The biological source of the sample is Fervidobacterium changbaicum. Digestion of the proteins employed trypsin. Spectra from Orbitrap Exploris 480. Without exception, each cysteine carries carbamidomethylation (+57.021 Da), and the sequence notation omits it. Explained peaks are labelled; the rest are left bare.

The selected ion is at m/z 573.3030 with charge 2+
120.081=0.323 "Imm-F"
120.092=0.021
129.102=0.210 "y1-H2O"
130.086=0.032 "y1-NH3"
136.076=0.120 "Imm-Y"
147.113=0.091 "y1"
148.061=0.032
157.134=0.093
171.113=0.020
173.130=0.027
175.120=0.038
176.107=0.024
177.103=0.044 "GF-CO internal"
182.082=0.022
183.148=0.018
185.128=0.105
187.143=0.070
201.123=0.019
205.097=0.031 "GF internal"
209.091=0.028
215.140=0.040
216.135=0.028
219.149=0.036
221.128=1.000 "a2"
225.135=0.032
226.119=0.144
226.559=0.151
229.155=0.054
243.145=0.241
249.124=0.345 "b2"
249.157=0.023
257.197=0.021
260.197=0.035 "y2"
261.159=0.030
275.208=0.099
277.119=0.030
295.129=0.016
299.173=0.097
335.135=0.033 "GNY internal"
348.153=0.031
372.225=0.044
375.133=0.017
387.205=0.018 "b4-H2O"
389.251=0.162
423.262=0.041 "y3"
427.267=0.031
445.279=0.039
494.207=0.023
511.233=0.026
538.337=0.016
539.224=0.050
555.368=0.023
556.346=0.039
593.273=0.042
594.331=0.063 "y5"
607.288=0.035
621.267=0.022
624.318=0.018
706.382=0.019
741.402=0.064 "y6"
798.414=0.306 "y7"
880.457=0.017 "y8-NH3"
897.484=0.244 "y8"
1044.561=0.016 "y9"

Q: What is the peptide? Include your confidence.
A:
* TFVGFGNYIK	0.99

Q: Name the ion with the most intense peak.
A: The identity of the m/z 221.128 peak is a2: the first 2 residues (TF), charge 1+, minus CO.

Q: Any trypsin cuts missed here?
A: Zero missed sites.